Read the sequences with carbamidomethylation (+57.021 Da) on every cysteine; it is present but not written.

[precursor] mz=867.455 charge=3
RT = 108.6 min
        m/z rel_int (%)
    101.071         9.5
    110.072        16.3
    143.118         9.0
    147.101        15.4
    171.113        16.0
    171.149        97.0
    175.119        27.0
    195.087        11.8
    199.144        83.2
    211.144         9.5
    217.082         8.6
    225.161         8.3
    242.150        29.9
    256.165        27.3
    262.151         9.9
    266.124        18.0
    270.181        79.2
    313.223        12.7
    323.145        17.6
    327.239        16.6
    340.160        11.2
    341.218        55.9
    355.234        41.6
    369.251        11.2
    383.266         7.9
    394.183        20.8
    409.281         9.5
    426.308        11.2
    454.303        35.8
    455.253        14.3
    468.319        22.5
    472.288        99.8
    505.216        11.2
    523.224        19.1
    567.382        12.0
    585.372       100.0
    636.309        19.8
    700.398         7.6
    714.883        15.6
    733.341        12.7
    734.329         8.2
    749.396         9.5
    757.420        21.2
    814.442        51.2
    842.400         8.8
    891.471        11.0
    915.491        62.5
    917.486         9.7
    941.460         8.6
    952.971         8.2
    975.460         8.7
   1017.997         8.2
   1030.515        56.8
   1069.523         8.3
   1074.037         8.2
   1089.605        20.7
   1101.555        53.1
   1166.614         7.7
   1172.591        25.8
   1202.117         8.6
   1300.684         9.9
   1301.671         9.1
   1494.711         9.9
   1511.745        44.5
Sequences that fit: {"VVAALLEAGHQPNQAADTGGDIPLSR": "99%"}
Elemental formula: C111H182N34O38
Share of listed intensity explained: 83%
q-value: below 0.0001
Source protein: Flagellar associated protein (CHLRE_14g614850v5, A0A2K3CXH6)
Location: 422-447
Protein's organism: Chlamydomonas reinhardtii
Annotation: {"imm Q": 101.071, "imm H": 110.072, "VA-CO internal": 143.118, "VA internal": 171.113, "a2": 171.149, "y1": 175.119, "GH internal": 195.087, "b2": 199.144, "IP internal": 211.144, "DT internal": 217.082, "VAA internal": 242.150, "AAL internal": 256.165, "y2": 262.151, "HQ internal": 266.124, "b3": 270.181, "a4": 313.223, "GHQ internal": 323.145, "QPN internal": 340.160, "b4": 341.218, "VAAL internal": 355.234, "AALL internal": 369.251, "AGHQ internal": 394.183, "a5": 426.308, "b5": 454.303, "y4": 472.288, "b6": 567.382, "y5": 585.372, "y6": 700.398, "b14^2": 714.883, "y7": 757.420, "y8": 814.442, "y9": 915.491, "y19^2": 952.971, "y10": 1030.515, "y21^2": 1074.037, "b11": 1089.605, "y11": 1101.555, "y12": 1172.591, "prec^2": 1300.684, "y15-NH3": 1494.711, "y15": 1511.745}

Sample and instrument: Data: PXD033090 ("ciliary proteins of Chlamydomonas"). The biological material was derived from Chlamydomonas reinhardtii. Recorded for this sample: strain: 21gr (CC-1690, mt+); genotype: wild type; material: cilia. The digesting enzyme was trypsin. Tandem mass spectra were obtained on Q Exactive HF by means of HCD fragmentation.